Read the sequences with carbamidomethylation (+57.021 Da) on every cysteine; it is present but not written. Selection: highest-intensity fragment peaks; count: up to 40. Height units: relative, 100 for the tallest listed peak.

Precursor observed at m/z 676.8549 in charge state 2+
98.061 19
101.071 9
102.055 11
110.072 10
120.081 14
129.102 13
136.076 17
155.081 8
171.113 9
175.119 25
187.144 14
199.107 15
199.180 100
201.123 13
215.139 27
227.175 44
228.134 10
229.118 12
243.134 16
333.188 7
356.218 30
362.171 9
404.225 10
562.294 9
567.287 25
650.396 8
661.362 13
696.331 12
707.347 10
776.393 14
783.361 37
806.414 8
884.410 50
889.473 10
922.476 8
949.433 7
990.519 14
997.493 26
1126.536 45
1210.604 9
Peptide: LIELTSEYAASR
How sure: 0.99
Modifications: none | Calculated mass: 1351.6983 Da | Mass error: -2.3 ppm | Protein: Complex I assembly factor ACAD9, mitochondrial (acad9, A0A8C4E509) | Taxon: Dicentrarchus labrax | Order taken from the database: A10-S11
Explained peaks: 102.06 is Imm-E, 136.08 is Imm-Y, 175.12 is y1, 187.14 is internal-LT-CO, 199.18 is a2, 215.14 is internal-LT, 227.18 is b2, 243.13 is internal-IE, 333.19 is y3, 356.22 is b3, 404.23 is y4, 567.29 is y5, 696.33 is y6, 783.36 is y7, 884.41 is y8, 997.49 is y9, 1126.54 is y10

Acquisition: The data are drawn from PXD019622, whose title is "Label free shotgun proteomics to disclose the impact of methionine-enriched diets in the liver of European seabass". Taxon: Dicentrarchus labrax. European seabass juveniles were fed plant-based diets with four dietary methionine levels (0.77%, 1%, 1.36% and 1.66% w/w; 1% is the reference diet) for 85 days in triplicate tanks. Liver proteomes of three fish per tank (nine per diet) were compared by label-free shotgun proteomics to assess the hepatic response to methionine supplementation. Recorded for this sample: material: liver; time: 85 days of feeding. Digestion of the proteins employed trypsin. Acquisition was done on Q Exactive.